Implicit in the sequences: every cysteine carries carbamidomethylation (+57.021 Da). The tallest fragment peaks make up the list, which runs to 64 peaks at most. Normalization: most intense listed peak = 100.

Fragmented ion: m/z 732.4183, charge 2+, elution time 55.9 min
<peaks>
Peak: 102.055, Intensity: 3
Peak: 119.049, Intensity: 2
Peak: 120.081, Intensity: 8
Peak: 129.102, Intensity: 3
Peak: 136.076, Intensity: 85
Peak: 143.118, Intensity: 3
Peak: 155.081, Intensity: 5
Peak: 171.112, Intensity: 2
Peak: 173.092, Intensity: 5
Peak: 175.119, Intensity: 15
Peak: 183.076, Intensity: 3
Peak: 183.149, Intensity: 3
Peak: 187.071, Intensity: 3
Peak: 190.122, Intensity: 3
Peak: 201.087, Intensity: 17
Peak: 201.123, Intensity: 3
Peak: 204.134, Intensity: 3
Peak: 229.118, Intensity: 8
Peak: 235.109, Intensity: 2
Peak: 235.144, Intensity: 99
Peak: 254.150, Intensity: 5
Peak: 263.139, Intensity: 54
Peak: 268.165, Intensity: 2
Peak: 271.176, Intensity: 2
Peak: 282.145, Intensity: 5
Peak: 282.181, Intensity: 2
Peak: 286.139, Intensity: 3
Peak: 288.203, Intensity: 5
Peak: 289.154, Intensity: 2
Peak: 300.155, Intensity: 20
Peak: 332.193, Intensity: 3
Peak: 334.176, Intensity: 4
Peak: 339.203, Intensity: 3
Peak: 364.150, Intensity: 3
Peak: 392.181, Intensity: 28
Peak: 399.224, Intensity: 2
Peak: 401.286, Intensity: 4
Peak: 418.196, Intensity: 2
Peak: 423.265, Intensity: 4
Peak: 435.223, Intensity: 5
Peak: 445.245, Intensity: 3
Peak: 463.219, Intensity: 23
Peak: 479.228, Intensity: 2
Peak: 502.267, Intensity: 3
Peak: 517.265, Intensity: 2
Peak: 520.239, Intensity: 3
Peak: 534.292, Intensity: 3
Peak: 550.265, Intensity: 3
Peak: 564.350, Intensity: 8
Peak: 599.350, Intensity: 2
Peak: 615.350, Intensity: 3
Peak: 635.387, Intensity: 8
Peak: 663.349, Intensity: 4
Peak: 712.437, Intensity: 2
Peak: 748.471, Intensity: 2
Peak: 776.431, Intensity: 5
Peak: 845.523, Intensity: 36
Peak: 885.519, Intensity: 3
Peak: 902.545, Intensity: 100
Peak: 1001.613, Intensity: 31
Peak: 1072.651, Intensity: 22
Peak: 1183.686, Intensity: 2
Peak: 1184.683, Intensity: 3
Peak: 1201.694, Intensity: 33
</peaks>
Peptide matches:
#1 YVEAVGPLAYIIR, almost certain
Monoisotopic mass: 1462.8184 Da
Explained intensity: 90%
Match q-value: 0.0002
Identified fragments:
  102.06 E immonium
  136.08 Y immonium
  143.12 int(AV-CO)
  155.08 int(GP)
  171.11 int(AV)
  173.09 int(EA-CO)
  175.12 y1
  183.08 int(EA-H2O)
  201.09 int(EA)
  201.12 int(VE-CO)
  229.12 int(VE)
  235.11 int(AY)
  235.14 a2
  254.15 int(VGP)
  263.14 b2
  268.17 int(GPL)
  271.18 y2-NH3
  282.15 int(VEA-H2O)
  282.18 int(PLA)
  288.20 y2
  300.16 int(VEA)
  339.20 int(GPLA)
  392.18 b3
  399.22 int(VEAV)
  401.29 y3
  423.27 y7^2
  435.22 a4
  445.25 int(PLAY)
  463.22 b4
  564.35 y4
  635.39 y5
  748.47 y6
  845.52 y7
  885.52 y8-NH3
  902.55 y8
  1001.61 y9
  1072.65 y10
  1183.69 y11-H2O
  1184.68 y11-H2O M+1
  1201.69 y11

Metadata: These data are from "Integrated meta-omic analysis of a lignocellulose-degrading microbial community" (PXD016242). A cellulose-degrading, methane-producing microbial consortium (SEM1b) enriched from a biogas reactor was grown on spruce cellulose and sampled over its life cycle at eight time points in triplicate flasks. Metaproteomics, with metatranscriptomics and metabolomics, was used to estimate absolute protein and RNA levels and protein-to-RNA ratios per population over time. Recorded for this sample: organism: SEM1b microbial consortium (Ruminiclostridium thermocellum, Coprothermobacter proteolyticus, Methanothermobacter thermautotrophicus and others); material: cells from culture; medium: spruce cellulose medium; time: 23 h. Digestion enzyme: trypsin. Acquisition details: instrument Q Exactive, fragmentation HCD.